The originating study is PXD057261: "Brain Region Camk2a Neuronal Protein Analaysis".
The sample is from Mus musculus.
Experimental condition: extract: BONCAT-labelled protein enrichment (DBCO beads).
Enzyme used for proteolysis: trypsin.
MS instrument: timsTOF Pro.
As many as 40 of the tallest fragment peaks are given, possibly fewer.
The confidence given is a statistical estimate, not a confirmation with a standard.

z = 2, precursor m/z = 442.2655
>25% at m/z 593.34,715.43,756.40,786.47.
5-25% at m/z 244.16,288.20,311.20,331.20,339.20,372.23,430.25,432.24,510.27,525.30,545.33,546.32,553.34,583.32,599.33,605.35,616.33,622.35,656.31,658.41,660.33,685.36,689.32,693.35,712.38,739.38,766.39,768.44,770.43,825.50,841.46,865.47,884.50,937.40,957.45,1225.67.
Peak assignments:
* 244.16 = y(2)
* 331.20 = y(3)
* 339.20 = b(4)
* 432.24 = y(4)
* 545.33 = y(5)
* 553.34 = b(6)
* 622.35 = b(7)-H2O
* 658.41 = y(6)
* 715.43 = y(7)
* 786.47 = y(8)
Rank 1: PAGLLTSPK (very strong)
Modified residues: none
Molecular formula: C40H70N10O12
Calculated monoisotopic mass: 882.5175 Da
Error: -1.2 ppm
Explained intensity: 40%
Bond coverage: 7 of 8
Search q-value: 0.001
From protein: Disks large-associated protein 1 (Dlgap1, Q9D415)
Taxon: Mus musculus
Neutral mass: 882.516 Da
Peptide ends: one end was not made by the enzyme
Order not shown by the fragments: P8-K9